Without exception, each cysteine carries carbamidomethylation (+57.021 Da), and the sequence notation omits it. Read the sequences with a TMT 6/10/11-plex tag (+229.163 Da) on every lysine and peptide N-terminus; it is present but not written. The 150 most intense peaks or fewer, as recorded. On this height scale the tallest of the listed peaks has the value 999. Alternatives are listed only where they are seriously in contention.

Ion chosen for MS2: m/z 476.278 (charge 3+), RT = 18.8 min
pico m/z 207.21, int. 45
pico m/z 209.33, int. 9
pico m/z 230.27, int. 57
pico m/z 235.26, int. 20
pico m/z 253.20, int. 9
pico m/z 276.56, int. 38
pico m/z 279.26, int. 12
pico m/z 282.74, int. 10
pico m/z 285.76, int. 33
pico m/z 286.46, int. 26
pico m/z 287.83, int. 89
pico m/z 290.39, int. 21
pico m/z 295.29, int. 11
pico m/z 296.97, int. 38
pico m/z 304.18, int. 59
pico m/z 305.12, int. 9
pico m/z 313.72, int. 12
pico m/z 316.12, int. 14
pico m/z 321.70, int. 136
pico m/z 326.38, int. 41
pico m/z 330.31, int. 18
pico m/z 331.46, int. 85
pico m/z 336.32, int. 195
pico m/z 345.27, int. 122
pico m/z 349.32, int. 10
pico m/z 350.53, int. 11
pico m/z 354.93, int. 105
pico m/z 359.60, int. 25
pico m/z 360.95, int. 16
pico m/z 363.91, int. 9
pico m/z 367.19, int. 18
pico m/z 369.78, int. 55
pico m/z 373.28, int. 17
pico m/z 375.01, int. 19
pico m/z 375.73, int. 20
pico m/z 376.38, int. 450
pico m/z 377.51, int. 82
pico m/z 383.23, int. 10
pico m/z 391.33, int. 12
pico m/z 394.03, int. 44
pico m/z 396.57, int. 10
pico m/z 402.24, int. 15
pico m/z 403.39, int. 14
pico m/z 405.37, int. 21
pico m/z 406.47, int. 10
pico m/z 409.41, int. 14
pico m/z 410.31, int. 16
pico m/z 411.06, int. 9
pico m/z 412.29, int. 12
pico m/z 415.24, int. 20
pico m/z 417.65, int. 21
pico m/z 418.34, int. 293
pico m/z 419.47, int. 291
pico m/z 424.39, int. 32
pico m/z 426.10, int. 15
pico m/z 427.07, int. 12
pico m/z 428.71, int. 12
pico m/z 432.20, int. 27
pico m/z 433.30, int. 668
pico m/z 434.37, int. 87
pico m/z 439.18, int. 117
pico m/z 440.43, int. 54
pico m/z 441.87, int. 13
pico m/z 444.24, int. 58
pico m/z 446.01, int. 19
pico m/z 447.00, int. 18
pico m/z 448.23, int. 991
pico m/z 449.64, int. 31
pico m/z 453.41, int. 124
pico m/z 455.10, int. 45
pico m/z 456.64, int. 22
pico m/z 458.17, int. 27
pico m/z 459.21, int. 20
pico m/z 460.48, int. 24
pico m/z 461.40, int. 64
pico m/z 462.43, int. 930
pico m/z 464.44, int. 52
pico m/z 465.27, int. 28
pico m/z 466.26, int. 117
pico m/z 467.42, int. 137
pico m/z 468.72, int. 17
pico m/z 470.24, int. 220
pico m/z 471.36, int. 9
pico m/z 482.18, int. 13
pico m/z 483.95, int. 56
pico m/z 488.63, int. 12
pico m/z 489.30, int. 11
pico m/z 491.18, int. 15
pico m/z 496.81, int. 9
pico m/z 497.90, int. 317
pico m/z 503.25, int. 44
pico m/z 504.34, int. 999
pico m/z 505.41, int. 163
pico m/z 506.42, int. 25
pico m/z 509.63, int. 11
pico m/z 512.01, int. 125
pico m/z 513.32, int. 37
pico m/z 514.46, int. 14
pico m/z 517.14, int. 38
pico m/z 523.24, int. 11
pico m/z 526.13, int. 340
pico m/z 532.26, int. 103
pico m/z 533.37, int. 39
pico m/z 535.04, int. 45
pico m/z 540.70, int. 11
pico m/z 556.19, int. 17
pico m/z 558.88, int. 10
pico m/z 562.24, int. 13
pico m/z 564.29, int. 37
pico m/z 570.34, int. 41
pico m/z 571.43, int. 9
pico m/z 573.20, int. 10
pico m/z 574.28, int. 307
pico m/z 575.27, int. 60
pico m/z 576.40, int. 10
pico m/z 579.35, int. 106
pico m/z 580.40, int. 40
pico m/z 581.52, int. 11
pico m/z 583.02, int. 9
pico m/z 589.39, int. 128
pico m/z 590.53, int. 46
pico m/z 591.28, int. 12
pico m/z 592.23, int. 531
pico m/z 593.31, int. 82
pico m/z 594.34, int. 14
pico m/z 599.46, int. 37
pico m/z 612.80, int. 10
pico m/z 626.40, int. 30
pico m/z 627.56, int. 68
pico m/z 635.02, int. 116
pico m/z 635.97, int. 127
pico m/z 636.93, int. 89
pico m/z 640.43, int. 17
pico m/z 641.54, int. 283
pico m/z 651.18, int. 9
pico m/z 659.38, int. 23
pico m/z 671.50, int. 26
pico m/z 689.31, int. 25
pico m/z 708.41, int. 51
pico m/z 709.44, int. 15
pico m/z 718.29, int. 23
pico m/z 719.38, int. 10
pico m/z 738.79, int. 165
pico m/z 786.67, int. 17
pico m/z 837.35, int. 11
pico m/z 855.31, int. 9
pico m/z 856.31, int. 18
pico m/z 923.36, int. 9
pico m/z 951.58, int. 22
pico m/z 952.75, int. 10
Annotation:
y1 +K 376.38
y2 +G 433.30
y3 +A 504.34
y4 +H 641.54
y5(2+) +P 369.78
y6(2+) +P 418.34
y8(2+) +QS 526.13
b3 +FQS 592.23
b7(2+) 497.90
b4-H2O(2+) 336.32
y1 isotope 377.51
y2 isotope 434.37
b3 isotope 593.31
Candidate: FQSPPHAGK
Probability: 0.99
Next best: none close
Matched intensity: 37%
Cleavages seen: 7 of 8
Precursor neutral mass: 1425.812 Da

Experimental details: Species listed for the study: Homo sapiens and Mus musculus. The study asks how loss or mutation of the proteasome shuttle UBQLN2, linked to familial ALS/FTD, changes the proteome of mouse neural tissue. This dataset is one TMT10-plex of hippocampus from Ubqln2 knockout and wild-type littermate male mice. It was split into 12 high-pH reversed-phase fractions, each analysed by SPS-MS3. Recorded for this sample: material: hippocampus; tmt channels: Ubqln2 knockout and wild type littermates mixed; method: TMT10-plex SPS-MS3, Orbitrap Fusion; fraction: 1. Digest: trypsin. Ion dissociation was performed by CID. Fragment tolerance: 0.5 m/z.